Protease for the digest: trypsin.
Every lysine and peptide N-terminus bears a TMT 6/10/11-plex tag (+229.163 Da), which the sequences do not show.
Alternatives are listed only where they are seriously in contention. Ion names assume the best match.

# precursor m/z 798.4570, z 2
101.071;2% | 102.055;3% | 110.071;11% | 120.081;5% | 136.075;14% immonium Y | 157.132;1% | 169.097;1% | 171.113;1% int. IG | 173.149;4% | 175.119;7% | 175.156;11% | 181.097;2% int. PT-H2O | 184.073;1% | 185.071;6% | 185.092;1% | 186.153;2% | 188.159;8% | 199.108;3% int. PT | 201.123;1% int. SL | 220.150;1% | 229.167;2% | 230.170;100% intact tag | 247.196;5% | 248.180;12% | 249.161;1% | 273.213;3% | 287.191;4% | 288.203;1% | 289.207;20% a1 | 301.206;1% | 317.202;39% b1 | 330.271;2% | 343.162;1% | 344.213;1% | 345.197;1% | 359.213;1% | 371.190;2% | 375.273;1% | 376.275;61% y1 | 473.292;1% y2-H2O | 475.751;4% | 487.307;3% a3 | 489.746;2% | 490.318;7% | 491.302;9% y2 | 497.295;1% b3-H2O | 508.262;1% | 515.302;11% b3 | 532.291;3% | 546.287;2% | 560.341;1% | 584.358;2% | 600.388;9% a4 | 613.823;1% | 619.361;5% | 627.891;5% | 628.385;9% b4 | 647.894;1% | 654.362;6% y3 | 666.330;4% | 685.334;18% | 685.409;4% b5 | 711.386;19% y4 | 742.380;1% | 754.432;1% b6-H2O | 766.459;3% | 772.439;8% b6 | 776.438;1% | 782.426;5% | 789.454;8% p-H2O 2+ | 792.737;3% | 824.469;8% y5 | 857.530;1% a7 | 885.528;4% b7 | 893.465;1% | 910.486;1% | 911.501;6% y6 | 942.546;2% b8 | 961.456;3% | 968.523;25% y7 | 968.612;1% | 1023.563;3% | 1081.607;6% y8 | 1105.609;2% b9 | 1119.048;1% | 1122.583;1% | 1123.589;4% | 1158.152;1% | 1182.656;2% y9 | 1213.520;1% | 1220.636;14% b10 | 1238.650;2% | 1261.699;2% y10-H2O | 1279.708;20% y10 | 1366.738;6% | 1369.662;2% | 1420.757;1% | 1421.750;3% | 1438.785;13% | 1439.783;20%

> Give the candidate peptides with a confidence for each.
SPTIGSLGYDK
ID confidence: confident, 99%
Also possible: none

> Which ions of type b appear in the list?
b1, b3, b4, b5, b6, b7, b8, b9 and b10.